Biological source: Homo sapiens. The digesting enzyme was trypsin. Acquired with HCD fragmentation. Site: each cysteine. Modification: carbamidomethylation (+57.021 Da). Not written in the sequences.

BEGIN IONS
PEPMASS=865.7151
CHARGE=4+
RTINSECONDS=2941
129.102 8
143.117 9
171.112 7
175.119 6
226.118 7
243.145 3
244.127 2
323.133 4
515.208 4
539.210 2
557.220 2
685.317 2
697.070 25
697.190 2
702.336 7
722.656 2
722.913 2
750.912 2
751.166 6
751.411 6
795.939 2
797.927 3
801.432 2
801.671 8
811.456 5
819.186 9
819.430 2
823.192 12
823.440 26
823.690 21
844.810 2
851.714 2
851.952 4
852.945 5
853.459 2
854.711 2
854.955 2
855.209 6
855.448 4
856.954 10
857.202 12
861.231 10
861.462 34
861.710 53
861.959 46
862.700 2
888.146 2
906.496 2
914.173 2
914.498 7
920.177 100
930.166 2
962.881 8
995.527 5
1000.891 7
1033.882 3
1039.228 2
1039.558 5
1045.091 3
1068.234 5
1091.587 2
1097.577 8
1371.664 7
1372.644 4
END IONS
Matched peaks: 175.12 y1 | 795.94 y14++ | 1045.09 y18++ | 697.07 y18+++ | 920.18 y24+++ | 962.88 y25+++ | 1000.89 y26+++ | 1039.23 y27+++ | 1068.23 y28+++ | 801.43 y28++++ | 823.19 y29++++ | 171.11 b2 | 702.34 b7 | 1371.66 b13 | 914.50 y9-H2O | 851.95 y15-NH3++ | 557.22 b6-NH3 | 685.32 b7-NH3 | 797.93 b15-H2O++ | 861.96 b16-H2O++ | 143.12 a2 | 861.23 prec-H2O++++ | 861.46 prec-NH3++++ | 243.15 internal NK | 244.13 internal DK | 823.44 y29++++ isotope | 823.69 y29++++ 2nd isotope | 861.71 prec-NH3++++ isotope | 1039.56 y27+++ isotope
Ranked matches:
1. GLSSDNKPMVNLDKLKERAQRFGLNVSSISR 90%
Mods: none
Calculated mass: 3458.8416 Da
Precursor mass error: -3.0 ppm
Explained intensity: 74%
Bonds covered: 9 of 30
Protein match: SAP domain-containing ribonucleoprotein (SARNP, P82979)
Position in protein: 136-166
Species: Homo sapiens
Neutral mass: 3458.831 Da
Residues the ladder does not order: G1-L2, P8-D13, K14-E17, R18-S30